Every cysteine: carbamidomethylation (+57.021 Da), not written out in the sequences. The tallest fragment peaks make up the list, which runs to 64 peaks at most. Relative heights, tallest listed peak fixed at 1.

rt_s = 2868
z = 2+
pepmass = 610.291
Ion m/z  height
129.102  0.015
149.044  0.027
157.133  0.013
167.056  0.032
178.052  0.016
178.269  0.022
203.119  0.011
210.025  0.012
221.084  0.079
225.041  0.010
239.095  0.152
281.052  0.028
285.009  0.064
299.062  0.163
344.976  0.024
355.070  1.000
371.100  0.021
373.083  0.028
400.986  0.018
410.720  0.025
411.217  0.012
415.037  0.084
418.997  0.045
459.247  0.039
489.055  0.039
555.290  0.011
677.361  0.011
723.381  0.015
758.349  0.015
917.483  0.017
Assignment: [Acetyl]-MEPPPAPGPER
Probability correct: 90%
Chemical formula: C53H82N14O17S
Theoretical neutral mass: 1218.5703 Da
Cleavages seen: 4 of 10
Measured neutral mass: 1218.567 Da
Identified fragments:
- y8^2, 410.720
- y9^2, 459.247
- y5, 555.290
- y7, 723.381
- y9, 917.483

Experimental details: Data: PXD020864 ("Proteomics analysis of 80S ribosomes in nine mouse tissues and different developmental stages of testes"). The sample is from Mus musculus. Sample conditions: material: testis; time: adult; extract: 80S ribosome (monosome) proteins. The digestion used trypsin. Tandem mass spectra were obtained on Orbitrap Fusion Lumos by means of HCD fragmentation.